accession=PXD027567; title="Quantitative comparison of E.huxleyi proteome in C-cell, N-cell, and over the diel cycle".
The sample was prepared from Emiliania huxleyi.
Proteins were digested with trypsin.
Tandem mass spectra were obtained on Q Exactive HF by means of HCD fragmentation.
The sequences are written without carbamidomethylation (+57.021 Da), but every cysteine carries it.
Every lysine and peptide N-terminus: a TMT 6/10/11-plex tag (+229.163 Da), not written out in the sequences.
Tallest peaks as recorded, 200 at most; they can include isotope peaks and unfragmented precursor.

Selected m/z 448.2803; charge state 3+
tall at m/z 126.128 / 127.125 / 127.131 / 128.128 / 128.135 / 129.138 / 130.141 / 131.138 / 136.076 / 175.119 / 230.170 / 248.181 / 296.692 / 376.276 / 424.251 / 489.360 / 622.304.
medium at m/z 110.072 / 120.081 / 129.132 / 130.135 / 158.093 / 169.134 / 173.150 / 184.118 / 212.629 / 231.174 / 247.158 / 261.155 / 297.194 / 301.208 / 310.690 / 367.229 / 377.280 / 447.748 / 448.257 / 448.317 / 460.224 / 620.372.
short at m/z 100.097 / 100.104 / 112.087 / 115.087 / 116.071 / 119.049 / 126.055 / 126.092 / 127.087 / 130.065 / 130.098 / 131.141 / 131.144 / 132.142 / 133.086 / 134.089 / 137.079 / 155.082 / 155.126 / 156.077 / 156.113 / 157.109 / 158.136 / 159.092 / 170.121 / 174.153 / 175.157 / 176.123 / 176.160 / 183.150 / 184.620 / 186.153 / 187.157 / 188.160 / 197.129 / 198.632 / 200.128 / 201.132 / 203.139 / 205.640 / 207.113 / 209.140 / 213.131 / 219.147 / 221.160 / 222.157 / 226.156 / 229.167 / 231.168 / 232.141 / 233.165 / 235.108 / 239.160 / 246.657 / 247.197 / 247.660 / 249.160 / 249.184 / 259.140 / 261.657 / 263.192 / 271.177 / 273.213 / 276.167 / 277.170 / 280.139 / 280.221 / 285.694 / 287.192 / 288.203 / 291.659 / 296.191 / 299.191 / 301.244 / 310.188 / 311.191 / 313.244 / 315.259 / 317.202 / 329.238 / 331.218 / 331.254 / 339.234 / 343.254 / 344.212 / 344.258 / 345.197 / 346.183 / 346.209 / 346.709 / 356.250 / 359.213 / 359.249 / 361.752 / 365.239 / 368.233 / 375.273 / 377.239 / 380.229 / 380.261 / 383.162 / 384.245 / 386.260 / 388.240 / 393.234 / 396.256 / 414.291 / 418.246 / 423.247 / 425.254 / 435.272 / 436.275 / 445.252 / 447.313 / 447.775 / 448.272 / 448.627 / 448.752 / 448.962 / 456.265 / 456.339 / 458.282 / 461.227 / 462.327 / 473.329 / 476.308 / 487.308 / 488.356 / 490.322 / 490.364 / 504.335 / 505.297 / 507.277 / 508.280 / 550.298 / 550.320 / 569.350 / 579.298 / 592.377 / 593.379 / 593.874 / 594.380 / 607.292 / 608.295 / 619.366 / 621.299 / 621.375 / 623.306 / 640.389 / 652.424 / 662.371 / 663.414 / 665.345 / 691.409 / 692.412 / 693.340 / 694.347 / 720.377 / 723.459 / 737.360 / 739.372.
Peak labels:
376.28: y1
489.36: y2
652.42: y3
723.46: y4
367.23: b1
184.12: b1^2
424.25: b2
212.63: b2^2
261.16: b3^2
620.37: b4
310.69: b4^2
691.41: b5
346.21: b5^2
359.25: y1-NH3
339.23: a1
396.26: a2
592.38: a4
663.41: a5
110.07: imm. H
136.08: imm. Y
230.17: tag ion
126.13: tag reporter
127.13: tag reporter
127.13: tag reporter
128.13: tag reporter
128.14: tag reporter
129.13: tag reporter
129.14: tag reporter
130.14: tag reporter
130.14: tag reporter
131.14: tag reporter
131.14: tag reporter
131.14: tag reporter
132.14: tag reporter 13C
137.08: imm. Y 13C
184.62: b1^2 13C
213.13: b2^2 13C
231.17: tag ion 13C
261.66: b3^2 13C
311.19: b4^2 13C
346.71: b5^2 13C
368.23: b1 13C
377.28: y1 13C
425.25: b2 13C
490.36: y2 13C
593.38: a4 13C
594.38: a4 13C2
621.38: b4 13C
692.41: b5 13C
Best hit: HGPVAYLK
Assignment confidence: near certain
Modifications: only the fixed ones
Elemental formula: C58[13C]8H105N13[15N]2O14
Precursor mass error: +1.2 ppm
Share of listed intensity explained: 62%
Bonds covered: 7 of 7
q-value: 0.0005
Precursor neutral mass: 1341.819 Da